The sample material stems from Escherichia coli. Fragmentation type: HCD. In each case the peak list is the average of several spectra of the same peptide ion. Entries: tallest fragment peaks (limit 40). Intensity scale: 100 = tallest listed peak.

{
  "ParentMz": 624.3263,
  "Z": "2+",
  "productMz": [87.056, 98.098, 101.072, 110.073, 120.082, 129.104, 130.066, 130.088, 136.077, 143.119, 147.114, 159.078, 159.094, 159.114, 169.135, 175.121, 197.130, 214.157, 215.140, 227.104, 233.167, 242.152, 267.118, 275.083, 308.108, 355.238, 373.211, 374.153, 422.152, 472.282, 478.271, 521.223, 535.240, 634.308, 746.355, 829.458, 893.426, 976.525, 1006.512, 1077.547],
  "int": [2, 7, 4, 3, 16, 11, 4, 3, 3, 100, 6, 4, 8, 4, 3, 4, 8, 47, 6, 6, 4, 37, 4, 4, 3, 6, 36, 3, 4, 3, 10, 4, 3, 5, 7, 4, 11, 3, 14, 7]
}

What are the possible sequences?
(cam)-IALFC(cam)NVPEK
Match confidence: 0.99
Lower-ranked matches: -

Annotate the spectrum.
143.119 a1; 214.157 a2; 242.152 b2; 373.211 y3; 120.082 imm(F); 1006.512 y8; 893.426 y7; 129.104 y1-H2O; 197.130 internal-VP; 746.355 y6; 1077.547 y9; 355.238 b3; 147.114 y1; 227.104 internal-PE; 422.152 internal-FC(cam)N; 521.223 internal-FC(cam)NV; 275.083 internal-C(cam)N; 374.153 internal-C(cam)NV; 308.108 internal-FC(cam); 535.240 internal-LFC(cam)N; 169.135 internal-VP-CO; 472.282 y4; 130.088 y1-NH3; 87.056 imm(N)

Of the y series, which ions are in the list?
y1, y3, y4, y6, y7, y8 and y9.

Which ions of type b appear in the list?
b2 and b3.